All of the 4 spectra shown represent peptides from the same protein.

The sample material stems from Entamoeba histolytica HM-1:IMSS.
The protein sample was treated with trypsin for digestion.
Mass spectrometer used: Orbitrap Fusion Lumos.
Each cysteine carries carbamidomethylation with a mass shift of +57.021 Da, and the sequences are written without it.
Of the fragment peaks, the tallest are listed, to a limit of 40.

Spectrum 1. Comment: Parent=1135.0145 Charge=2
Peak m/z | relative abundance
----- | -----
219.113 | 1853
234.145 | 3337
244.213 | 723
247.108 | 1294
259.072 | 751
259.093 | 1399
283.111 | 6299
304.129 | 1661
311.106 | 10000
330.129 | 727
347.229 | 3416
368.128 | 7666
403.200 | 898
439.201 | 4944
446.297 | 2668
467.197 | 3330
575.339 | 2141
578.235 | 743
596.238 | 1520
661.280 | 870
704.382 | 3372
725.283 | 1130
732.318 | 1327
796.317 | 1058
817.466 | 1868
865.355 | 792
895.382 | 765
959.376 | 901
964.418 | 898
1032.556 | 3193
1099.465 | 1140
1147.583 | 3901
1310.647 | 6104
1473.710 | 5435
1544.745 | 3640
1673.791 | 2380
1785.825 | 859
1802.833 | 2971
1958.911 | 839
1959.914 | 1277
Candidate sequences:
* M(ox)YGVEEAYYDSQIEEVLSK	near certain, 99%
Identified fragments: y2 = 234.145, b2-CH4SO = 247.108, int. EE = 259.093, a2 = 283.111, b3-CH4SO = 304.129, b2 = 311.106, int. EEA = 330.129, y3 = 347.229, b3 = 368.128, b4-CH4SO = 403.200, a4 = 439.201, y4 = 446.297, b4 = 467.197, y5 = 575.339, b5 = 596.238, b6-CH4SO = 661.280, y6 = 704.382, b6 = 725.283, b7-CH4SO = 732.318, b7 = 796.317, y7 = 817.466, b8-CH4SO = 895.382, b8 = 959.376, y9 = 1032.556, y10 = 1147.583, y11 = 1310.647, y12 = 1473.710, y13 = 1544.745, y14 = 1673.791, y15 = 1802.833, y17 = 1958.911, y17 13C = 1959.914

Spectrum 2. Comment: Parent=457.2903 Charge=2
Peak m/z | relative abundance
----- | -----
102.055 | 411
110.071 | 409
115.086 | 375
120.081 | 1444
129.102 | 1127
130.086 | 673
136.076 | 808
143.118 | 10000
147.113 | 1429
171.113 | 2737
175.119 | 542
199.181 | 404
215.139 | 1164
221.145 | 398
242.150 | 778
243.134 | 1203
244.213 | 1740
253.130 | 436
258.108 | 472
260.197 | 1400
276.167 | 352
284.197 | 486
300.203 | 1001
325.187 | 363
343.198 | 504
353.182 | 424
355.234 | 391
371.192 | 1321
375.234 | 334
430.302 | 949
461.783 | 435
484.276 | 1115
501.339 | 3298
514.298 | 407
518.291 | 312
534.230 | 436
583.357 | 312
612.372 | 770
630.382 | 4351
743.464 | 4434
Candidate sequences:
* GLLEAGLIK	near certain, 99%
Identified fragments: imm(E) = 102.055, y1-H2O = 129.102, y1-NH3 = 130.086, a2 = 143.118, y1 = 147.113, b2 = 171.113, int. LE-CO = 215.139, int. AGL = 242.150, int. LE = 243.134, int. EAG = 258.108, y2 = 260.197, b3 = 284.197, int. AGLI = 355.234, int. LEAG = 371.192, y4 = 430.302, b5 = 484.276, y5 = 501.339, y6-H2O = 612.372, y6 = 630.382, y7 = 743.464

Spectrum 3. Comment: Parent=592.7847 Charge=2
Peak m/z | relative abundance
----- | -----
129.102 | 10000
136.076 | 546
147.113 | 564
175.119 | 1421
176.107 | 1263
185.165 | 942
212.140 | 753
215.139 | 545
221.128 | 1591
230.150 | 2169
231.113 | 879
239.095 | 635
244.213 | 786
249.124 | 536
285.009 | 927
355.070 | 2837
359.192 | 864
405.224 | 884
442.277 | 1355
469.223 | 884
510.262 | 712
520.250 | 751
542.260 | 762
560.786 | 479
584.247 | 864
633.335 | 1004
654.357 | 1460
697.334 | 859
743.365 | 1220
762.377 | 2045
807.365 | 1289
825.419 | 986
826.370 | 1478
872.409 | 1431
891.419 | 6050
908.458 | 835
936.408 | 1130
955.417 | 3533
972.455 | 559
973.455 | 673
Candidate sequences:
* TKEEIDFM(ox)R	near certain, 99%
Identified fragments: y1 = 175.119, b2-H2O = 212.140, b2 = 230.150, b3 = 359.192, y3-CH4SO = 405.224, y3 = 469.223, y8-CH4SO(2+) = 510.262, y4-CH4SO = 520.250, y8(2+) = 542.260, precursor-CH4SO(2+) = 560.786, y4 = 584.247, y5-CH4SO = 633.335, y5 = 697.334, y6-CH4SO = 762.377, y6 = 826.370, y7-CH4SO = 891.419, y7 = 955.417

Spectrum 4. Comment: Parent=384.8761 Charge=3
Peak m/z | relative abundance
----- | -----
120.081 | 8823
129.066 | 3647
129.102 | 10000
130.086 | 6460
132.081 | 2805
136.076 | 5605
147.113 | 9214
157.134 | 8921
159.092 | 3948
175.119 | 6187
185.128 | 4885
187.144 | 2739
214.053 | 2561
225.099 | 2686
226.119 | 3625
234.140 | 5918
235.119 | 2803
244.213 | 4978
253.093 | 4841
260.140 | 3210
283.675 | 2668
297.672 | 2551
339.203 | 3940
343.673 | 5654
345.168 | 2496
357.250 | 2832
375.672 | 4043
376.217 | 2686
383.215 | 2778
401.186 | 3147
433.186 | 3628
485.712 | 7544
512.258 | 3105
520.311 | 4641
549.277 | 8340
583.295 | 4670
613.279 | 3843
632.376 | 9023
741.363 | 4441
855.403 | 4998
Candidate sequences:
* LAINGTAEAHR	near certain, 99%
Identified fragments: a2 = 157.134, y1 = 175.119, b2 = 185.128, y3 = 383.215, y4 = 512.258, y5 = 583.295, y7 = 741.363, y8 = 855.403

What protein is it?
Xaa-Pro dipeptidase (EHI_010070, C4M0S1).

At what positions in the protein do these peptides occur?
MYGVEEAYYDSQIEEVLSK (108-126), TKEEIDFMR (177-185), LAINGTAEAHR (186-196), GLLEAGLIK (329-337).

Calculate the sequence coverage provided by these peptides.
The coverage comes to 48 of 471 residues, or 10%.